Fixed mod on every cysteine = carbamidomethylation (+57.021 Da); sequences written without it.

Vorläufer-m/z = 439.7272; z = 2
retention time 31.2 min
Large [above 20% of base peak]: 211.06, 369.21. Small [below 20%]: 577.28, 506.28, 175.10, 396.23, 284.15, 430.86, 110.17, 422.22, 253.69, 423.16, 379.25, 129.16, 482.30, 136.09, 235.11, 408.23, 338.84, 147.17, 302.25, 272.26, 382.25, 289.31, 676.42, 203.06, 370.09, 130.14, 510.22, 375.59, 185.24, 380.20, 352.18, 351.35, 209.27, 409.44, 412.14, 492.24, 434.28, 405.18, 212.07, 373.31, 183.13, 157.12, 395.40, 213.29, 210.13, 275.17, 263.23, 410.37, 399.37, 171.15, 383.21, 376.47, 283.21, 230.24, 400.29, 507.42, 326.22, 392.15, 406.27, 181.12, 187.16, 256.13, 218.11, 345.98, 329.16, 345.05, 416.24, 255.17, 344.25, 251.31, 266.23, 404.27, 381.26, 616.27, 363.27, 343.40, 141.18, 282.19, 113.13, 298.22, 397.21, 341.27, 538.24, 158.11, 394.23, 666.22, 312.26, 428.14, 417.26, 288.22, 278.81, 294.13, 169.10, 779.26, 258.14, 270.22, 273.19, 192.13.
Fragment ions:
y2 +PR: 272.26
y3 +P: 369.21
y4 +H: 506.28
y4++: 253.69
y5 +A: 577.28
y6 +V: 676.42
y7++ +S: 382.25
b2 +DS: 203.06
b3 +V: 302.25
b5 +AH: 510.22
y1-H2O: 157.12
y3-NH3: 352.18
b3-H2O: 284.15
b5-H2O: 492.24
y1 or a2: 175.10
precursor-H2O++: 430.86
imm H: 110.17
y3 13C: 370.09
y4 13C: 507.42
Assignment: DSVAHPPR
Conf.: firm, 99%
Alternative assignments: none
Formula: C37H59N13O12 | Monoisotopic mass: 877.4406 Da | Mass error: -0.9 ppm | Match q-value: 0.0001 | Observed mass: 877.440 Da | Residues the ladder does not order: P7-R8

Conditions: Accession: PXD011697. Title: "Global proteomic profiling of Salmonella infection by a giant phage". Experimental condition: organism: Salmonella enterica serovar Typhimurium; material: cells; medium: M9CA medium with glucose. Peptides were generated by digestion with trypsin. Acquired on Orbitrap Fusion Lumos. Fragment masses are of low resolution, good to about 0.5 m/z.